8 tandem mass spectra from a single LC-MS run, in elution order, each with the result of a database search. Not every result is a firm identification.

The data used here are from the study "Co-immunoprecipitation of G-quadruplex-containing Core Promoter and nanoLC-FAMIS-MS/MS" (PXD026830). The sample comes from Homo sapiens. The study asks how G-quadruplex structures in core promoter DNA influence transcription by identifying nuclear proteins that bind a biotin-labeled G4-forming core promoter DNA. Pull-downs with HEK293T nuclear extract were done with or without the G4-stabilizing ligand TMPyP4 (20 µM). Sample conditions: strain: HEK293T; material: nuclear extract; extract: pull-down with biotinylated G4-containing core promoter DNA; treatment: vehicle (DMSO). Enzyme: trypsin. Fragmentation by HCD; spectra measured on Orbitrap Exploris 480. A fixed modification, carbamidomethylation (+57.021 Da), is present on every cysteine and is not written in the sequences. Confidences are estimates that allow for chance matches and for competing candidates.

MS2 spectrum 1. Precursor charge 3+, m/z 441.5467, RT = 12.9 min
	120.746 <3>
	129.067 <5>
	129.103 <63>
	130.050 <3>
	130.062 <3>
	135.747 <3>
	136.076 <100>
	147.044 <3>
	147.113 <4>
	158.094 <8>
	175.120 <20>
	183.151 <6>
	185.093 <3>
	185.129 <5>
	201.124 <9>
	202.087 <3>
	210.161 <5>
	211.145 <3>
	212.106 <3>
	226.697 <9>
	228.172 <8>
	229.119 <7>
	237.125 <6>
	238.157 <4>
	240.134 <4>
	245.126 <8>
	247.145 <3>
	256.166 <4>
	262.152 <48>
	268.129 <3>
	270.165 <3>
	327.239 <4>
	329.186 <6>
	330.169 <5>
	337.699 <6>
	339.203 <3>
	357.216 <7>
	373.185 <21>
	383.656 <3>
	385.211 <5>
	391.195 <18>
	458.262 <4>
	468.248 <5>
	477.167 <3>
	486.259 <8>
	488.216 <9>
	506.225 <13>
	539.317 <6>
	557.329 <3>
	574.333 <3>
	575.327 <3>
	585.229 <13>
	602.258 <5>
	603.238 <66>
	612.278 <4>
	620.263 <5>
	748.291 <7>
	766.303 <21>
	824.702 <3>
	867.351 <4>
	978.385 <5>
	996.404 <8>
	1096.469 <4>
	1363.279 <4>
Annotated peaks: 175.120 (y(1)); 262.152 (y(2)); 391.195 (y(3)); 506.225 (y(4)); 603.238 (y(5)); 766.303 (y(6)); 383.656 (y(6)^2); 867.351 (y(7)); 996.404 (y(8)); 612.278 (y(10)^2); 228.172 (b(2)); 327.239 (b(3)); 557.329 (b(5)); 158.094 (y(1)-NH3); 245.126 (y(2)-NH3); 373.185 (y(3)-H2O); 488.216 (y(4)-H2O); 585.229 (y(5)-H2O); 748.291 (y(6)-H2O); 978.385 (y(8)-H2O); 210.161 (b(2)-H2O); 211.145 (b(2)-NH3); 539.317 (b(5)-H2O); 270.165 (b(5)-H2O^2); 201.124 (int. VE-CO); 229.119 (int. VE); 330.169 (int. VET); 339.203 (int. KVE-H2O); 357.216 (int. KVE); 458.262 (int. KVET); 477.167 (int. TYN[Ammonia-loss]D); 136.076 (imm(Y))
Peptide: VKVETYN[Ammonia-loss]DESR
Confidence: 0.75

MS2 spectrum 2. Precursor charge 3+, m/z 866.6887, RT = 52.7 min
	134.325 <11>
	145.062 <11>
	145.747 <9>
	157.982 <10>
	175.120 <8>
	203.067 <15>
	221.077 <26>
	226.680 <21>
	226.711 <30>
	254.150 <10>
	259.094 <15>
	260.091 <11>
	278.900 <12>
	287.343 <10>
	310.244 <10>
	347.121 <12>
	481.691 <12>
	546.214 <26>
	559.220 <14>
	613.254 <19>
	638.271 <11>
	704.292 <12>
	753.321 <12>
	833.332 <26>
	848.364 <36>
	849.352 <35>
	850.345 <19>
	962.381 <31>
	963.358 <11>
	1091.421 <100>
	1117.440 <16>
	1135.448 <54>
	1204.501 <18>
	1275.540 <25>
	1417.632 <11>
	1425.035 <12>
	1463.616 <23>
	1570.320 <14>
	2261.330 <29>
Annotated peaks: 221.077 (y(2)); 1135.448 (y(12)); 704.292 (b(6)); 833.332 (b(7)); 962.381 (b(8)); 481.691 (b(8)^2); 1091.421 (b(9)); 546.214 (b(9)^2); 1204.501 (b(10)); 1275.540 (b(11)); 638.271 (b(11)^2); 1463.616 (b(13)); 203.067 (y(2)-H2O); 260.091 (y(3)-H2O); 347.121 (y(4)-H2O); 1117.440 (y(12)-H2O); 145.062 (int. SG); 259.094 (int. EE); 613.254 (int. PPSSED)
Peptide: RSEDSEEEELASTPPSSEDSASGSD
Confidence: 0.90

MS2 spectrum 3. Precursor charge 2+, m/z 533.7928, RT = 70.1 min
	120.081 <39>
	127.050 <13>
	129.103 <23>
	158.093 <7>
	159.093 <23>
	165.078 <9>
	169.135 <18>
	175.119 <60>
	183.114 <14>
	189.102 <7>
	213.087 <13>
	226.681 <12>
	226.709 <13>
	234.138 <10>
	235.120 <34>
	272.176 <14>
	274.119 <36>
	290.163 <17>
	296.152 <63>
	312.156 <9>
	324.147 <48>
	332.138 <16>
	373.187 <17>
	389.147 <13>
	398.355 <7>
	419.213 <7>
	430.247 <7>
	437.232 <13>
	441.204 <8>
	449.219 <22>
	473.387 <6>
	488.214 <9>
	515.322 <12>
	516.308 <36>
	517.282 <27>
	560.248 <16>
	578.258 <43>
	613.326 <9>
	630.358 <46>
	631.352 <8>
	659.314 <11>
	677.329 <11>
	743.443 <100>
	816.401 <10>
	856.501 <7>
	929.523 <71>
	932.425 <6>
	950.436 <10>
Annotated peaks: 175.119 (y(1)); 630.358 (y(6)); 743.443 (y(7)); 929.523 (y(8)); 324.147 (b(2)); 437.232 (b(3)); 158.093 (y(1)-NH3); 296.152 (a(2)); 159.093 (imm(W))
Peptide: HWILGIGDR
Confidence: 0.99

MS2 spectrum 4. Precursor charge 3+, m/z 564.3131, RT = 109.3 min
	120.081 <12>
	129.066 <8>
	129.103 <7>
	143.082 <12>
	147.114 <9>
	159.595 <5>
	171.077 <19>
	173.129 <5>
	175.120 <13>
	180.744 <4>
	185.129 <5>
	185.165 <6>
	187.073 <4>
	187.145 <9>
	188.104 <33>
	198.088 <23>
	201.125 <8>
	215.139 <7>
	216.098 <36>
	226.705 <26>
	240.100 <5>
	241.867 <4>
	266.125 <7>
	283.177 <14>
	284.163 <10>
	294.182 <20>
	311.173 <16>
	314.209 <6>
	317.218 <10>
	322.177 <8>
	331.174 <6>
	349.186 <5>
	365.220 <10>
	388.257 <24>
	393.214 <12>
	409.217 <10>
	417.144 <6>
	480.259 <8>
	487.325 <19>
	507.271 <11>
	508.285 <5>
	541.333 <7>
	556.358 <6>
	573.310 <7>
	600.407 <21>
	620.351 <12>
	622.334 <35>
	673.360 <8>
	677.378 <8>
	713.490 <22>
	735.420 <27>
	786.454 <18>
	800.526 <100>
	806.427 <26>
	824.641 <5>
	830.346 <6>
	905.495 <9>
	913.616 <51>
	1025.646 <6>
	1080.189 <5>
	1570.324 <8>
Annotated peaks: 175.120 (y(1)); 349.186 (y(3)); 673.360 (y(6)); 786.454 (y(7)); 266.125 (b(2)); 507.271 (b(4)); 620.351 (b(5)); 677.378 (b(6)); 806.427 (b(7)); 905.495 (b(8)); 331.174 (y(3)-H2O); 573.310 (y(5)-NH3)
Peptide: HQQLLGEVLT[Dehydrated]QLSSR
Confidence: 0.35

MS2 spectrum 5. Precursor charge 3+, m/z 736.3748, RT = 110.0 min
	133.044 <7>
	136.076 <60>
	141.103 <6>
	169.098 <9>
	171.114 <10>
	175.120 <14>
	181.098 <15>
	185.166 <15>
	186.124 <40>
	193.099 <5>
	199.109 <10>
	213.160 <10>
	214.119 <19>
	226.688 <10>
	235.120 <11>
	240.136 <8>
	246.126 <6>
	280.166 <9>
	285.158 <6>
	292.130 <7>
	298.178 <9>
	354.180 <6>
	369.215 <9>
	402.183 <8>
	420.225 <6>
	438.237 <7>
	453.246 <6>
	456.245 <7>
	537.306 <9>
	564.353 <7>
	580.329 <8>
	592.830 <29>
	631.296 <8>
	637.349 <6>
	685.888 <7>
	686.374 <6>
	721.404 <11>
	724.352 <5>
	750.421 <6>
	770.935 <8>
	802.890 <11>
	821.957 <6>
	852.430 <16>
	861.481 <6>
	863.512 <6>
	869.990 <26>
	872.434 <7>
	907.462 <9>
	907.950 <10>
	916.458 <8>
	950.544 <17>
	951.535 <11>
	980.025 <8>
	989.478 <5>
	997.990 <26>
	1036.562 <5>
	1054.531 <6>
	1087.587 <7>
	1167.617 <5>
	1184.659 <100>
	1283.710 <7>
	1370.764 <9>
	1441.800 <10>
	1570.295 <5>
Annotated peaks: 175.120 (y(1)); 564.353 (y(4)); 907.462 (y(7)); 802.890 (y(13)^2); 852.430 (y(14)^2); 916.458 (y(15)^2); 997.990 (y(16)^2); 1054.531 (y(17)^2); 213.160 (b(2)); 907.950 (y(15)-NH3^2); 989.478 (y(16)-NH3^2); 185.166 (a(2)); 456.245 (int. NDLL); 136.076 (imm(Y))
Peptide: VLYQVEGFVDKNNDLLYR, carrying a sodium ion in place of a proton (+21.982 Da) at an undetermined site
Confidence: 0.40

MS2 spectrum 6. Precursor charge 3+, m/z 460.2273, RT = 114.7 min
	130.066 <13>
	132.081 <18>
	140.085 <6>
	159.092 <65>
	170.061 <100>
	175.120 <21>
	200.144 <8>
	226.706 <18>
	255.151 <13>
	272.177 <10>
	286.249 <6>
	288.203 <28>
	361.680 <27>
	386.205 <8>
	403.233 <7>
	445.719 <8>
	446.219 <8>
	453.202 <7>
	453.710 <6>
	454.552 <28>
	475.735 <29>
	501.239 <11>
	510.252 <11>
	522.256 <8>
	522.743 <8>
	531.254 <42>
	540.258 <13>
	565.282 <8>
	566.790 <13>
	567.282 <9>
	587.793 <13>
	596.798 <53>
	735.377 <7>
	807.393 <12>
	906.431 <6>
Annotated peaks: 175.120 (y(1)); 288.203 (y(2)); 361.680 (y(6)^2); 475.735 (y(8)^2); 540.258 (y(9)^2); 596.798 (y(10)^2); 531.254 (y(9)-H2O^2); 587.793 (y(10)-H2O^2); 272.177 (a(2)); 454.552 (precursor-NH3^3); 159.092 (imm(W))
Peptide: WLEVEIAPDIR with a calcium ion in place of two protons (+37.947 Da) (unlocalised)
Confidence: 0.90

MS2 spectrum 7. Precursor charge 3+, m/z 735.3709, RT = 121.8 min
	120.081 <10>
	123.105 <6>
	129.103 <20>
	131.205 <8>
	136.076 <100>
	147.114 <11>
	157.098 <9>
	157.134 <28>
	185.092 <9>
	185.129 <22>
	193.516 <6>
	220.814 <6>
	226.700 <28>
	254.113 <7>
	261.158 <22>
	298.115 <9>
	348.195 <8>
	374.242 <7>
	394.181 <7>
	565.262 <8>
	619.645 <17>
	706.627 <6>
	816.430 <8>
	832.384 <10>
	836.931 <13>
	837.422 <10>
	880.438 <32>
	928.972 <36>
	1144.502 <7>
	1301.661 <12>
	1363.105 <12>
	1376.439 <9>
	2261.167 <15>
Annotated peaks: 147.114 (y(1)); 261.158 (y(2)); 374.242 (y(3)); 1301.661 (y(11)); 836.931 (y(15)^2); 880.438 (y(16)^2); 928.972 (y(17)^2); 619.645 (y(17)^3); 185.129 (b(2)); 348.195 (b(3)); 129.103 (y(1)-H2O); 157.134 (a(2)); 157.098 (int. VG); 185.092 (int. PS); 120.081 (imm(F)); 136.076 (imm(Y))
Peptide: ALYPSSVGQPFQGAYLEINK + a sodium ion in place of a proton (+21.982 Da) (site open)
Confidence: 0.40

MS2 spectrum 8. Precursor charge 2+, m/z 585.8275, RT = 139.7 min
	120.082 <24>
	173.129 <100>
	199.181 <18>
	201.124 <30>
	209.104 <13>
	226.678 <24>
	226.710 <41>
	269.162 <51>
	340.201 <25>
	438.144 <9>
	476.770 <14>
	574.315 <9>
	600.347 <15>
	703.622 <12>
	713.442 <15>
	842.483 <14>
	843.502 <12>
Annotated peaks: 269.162 (y(2)); 340.201 (y(3)); 600.347 (y(5)); 713.442 (y(6)); 842.483 (y(7)); 201.124 (b(2)); 476.770 (y(8)-H2O^2); 173.129 (a(2)); 209.104 (int. AH); 120.082 (imm(F))
Peptide: SLQELFLAHI
Confidence: 0.99